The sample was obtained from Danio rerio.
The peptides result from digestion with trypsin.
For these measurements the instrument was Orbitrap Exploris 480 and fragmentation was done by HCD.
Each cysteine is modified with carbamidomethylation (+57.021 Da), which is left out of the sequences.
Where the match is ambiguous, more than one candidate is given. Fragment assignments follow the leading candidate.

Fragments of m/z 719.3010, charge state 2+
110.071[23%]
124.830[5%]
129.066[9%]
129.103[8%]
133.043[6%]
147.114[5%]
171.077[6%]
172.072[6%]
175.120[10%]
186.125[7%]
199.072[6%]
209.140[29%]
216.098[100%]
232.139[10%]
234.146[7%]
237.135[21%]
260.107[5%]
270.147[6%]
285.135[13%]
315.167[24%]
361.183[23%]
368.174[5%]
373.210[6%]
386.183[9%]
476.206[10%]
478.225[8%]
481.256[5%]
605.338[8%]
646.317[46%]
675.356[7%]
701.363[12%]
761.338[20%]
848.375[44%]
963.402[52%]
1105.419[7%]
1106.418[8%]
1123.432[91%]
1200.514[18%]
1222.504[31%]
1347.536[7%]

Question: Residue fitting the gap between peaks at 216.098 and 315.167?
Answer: The observed gap, 99.069, agrees with the residue mass of valine (V), 99.068.

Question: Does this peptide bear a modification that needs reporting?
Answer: Nope.

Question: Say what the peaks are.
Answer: 175.120 y1+ +R | 232.139 y2+ +G | 361.183 y3+ +E | 476.206 y4+ +D | 646.317 y6+ +GL | 761.338 y7+ +D | 848.375 y8+ +S | 963.402 y9+ +D | 1123.432 y10+ +C | 1222.504 y11+ +V | 216.098 b2+ +TN | 315.167 b3+ +V | 1105.419 y10-H2O+ | 199.072 b2-NH3+ | 260.107 int(VC) | 133.043 imm(C(cam)) | 1106.418 y10-H2O+ iso1

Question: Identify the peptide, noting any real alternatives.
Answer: TNVCDSDGLDEGR
Est. probability: 0.99
Close rivals: none found